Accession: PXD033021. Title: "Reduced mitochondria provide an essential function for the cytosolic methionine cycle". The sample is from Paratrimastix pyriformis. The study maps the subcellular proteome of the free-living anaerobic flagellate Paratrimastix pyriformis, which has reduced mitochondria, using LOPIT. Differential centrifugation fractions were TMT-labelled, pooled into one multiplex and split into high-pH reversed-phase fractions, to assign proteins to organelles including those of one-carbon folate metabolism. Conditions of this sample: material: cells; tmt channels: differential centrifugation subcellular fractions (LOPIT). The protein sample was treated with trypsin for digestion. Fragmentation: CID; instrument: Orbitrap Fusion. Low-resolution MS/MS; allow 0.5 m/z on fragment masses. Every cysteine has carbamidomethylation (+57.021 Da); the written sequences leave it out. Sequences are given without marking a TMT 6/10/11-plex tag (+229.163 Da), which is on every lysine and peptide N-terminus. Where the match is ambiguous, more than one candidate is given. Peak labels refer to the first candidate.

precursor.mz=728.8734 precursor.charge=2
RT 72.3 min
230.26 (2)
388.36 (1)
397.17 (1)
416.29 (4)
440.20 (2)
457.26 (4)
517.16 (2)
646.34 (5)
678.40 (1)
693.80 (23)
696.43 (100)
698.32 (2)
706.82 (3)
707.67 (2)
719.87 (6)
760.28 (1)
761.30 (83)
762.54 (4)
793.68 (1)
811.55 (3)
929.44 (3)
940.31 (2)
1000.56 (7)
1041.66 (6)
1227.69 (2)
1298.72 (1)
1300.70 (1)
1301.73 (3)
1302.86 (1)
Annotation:
mz,ion
457.26,y5
696.43,y8 +PAA
811.55,y9 +D
1041.66,y11 +TE
416.29,b1 +W
646.34,b3 +TE
761.30,b4 +D
929.44,b6 +PA
1000.56,b7 +A
719.87,parent-H2O++
Proposed sequence: WTEDPAAPGGAR
Estimated confidence: secure
Calculated monoisotopic mass: 1455.7309 Da
Intensity explained: 80%
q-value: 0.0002
Observed mass: 1455.732 Da